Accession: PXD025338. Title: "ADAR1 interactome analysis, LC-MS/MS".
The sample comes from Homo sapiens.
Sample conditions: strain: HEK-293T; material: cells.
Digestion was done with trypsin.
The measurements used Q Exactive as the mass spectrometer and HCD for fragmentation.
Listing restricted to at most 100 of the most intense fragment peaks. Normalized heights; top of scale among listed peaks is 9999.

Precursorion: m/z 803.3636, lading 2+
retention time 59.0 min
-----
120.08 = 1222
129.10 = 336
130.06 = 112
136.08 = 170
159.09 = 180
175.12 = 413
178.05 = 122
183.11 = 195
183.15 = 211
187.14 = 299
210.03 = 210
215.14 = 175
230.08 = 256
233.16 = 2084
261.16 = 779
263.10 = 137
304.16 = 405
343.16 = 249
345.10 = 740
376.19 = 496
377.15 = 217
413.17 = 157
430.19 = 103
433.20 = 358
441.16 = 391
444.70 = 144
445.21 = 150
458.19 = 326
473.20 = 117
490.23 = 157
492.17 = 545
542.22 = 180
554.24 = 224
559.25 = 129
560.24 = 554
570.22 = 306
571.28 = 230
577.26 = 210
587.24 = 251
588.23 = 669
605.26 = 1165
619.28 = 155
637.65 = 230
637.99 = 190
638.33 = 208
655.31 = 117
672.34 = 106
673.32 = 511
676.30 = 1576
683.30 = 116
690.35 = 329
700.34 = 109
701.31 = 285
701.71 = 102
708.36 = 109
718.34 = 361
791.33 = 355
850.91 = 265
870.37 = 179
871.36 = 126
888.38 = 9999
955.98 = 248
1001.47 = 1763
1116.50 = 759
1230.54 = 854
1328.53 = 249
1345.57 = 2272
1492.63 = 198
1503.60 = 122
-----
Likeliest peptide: LFDNDLPDGWEER (99%)
Formula: C71H100N18O25
Mass error: +1.2 ppm
Share of listed intensity explained: 82%
Backbone bonds with an ion: 12 of 12
Species: Homo sapiens
Measured neutral mass: 1604.713 Da
Stretches of unproven order: none
Fragment ions:
* 120.08 = F immonium
* 159.09 = W immonium
* 175.12 = y1
* 230.08 = internal DN
* 233.16 = a2
* 261.16 = b2
* 263.10 = internal FD
* 304.16 = y2
* 343.16 = internal NDL
* 345.10 = internal DND
* 376.19 = b3
* 377.15 = internal FDN
* 433.20 = y3
* 444.70 = y7++
* 458.19 = internal DNDL
* 473.20 = b4-NH3
* 490.23 = b4
* 492.17 = internal FDND
* 577.26 = a5
* 587.24 = b5-H2O
* 588.23 = b5-NH3
* 605.26 = b5
* 619.28 = y4
* 676.30 = y5
* 690.35 = a6
* 701.31 = b6-NH3
* 718.34 = b6
* 791.33 = y6
* 870.37 = y7-H2O
* 871.36 = y7-NH3
* 888.38 = y7
* 1001.47 = y8
* 1116.50 = y9
* 1230.54 = y10
* 1328.53 = y11-NH3
* 1345.57 = y11
* 1492.63 = y12